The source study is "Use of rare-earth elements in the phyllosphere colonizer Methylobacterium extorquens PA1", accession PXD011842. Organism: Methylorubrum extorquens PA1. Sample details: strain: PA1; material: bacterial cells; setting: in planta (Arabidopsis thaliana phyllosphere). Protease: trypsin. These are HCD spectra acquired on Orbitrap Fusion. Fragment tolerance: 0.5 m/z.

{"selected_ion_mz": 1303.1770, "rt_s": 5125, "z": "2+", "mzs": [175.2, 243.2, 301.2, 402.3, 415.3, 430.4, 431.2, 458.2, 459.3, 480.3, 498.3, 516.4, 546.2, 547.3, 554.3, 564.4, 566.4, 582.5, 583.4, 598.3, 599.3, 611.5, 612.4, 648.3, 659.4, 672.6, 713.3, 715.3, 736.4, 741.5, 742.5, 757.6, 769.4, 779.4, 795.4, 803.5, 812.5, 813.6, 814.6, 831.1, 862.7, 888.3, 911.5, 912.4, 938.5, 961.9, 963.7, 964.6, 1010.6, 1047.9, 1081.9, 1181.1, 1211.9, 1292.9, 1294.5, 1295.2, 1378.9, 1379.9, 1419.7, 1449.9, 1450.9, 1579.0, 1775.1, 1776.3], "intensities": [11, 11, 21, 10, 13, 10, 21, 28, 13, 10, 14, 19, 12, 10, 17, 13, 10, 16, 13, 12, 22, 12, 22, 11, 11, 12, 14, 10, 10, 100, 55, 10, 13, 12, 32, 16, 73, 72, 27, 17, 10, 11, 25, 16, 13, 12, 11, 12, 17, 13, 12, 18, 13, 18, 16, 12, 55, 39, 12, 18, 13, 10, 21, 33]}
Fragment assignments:
y1: 175.2
y4: 458.2
y7: 741.5
y8: 812.5
y9: 911.5
y10: 1010.6
y14: 1378.9
y15: 1449.9
y16: 1579.0
y18: 1775.1
y18++: 888.3
y19++: 938.5
b4: 431.2
b5: 546.2
y8-NH3: 795.4
b6-H2O: 599.3
b7-NH3: 713.3
precursor-H2O++: 1294.5
y7 iso1: 742.5
y9 iso1: 912.4
y14 iso1: 1379.9
y15 iso1: 1450.9
Shortlist:
- TSQNDALTPVEAPAEAVVAPADLVAR (prob. 99%)
Mods: none | Theoretical neutral mass: 2604.3395 Da | Error: -0.0 ppm | Cleavages seen: 13 of 25 | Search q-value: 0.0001 | Neutral mass: 2604.339 Da | Stretches of unproven order: T1-N4, A6-L7, P9-V10, P13-A16, P20-D22, L23-A25